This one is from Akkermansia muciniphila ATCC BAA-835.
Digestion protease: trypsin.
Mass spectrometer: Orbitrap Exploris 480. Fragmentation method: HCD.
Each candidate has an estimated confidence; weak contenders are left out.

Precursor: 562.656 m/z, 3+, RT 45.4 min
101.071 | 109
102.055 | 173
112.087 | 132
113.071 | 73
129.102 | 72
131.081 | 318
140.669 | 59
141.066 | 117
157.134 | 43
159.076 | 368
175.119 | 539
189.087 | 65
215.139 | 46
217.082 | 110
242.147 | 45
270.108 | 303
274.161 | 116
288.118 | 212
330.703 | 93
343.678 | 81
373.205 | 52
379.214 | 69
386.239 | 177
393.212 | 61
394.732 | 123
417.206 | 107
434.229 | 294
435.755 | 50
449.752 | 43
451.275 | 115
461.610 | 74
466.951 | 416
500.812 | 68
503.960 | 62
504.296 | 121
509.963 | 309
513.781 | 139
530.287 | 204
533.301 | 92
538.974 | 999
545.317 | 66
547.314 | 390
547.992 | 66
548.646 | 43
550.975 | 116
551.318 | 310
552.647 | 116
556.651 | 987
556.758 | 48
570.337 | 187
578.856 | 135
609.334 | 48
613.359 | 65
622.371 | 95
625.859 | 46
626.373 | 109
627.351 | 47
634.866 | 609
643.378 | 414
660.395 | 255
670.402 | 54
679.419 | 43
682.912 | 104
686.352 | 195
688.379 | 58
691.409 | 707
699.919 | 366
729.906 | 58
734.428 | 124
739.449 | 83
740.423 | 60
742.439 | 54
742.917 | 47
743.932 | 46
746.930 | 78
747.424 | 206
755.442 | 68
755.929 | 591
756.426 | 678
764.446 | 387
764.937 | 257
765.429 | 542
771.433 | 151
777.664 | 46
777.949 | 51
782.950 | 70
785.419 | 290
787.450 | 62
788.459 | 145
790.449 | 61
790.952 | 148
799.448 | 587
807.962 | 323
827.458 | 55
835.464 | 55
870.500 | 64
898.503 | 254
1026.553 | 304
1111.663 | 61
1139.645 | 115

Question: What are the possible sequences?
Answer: ASEIERVIQILCRR
Probability correct: 99%

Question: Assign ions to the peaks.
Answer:
- Imm-Q, 101.071
- Imm-E, 102.055
- Imm-R-NH3, 112.087
- a2, 131.081
- b2-H2O, 141.066
- b2, 159.076
- y1, 175.119
- int(SE-CO), 189.087
- int(SE), 217.082
- b3-H2O, 270.108
- y4++, 274.161
- b3, 288.118
- y5++, 330.703
- b6++, 343.678
- b7++, 393.212
- y6++, 394.732
- y3-NH3, 417.206
- y3, 434.229
- b8++, 449.752
- y7++, 451.275
- y11+++, 466.951
- y8++, 500.812
- y12+++, 509.963
- b9++, 513.781
- y4-NH3, 530.287
- y13+++, 538.974
- y4, 547.314
- parent-H2O+++, 556.651
- y9-NH3++, 570.337
- y9++, 578.856
- y10-NH3++, 634.866
- y10++, 643.378
- y5, 660.395
- b6, 686.352
- y11-NH3++, 691.409
- y11++, 699.919
- b13-H2O++, 747.424
- y12-H2O++, 755.442
- y12-NH3++, 755.929
- b13++, 756.426
- y12++, 764.446
- y6-NH3, 771.433
- b7, 785.419
- y6, 788.459
- y13-NH3++, 799.448
- y13++, 807.962
- a8, 870.500
- b8, 898.503
- b9, 1026.553
- b10, 1139.645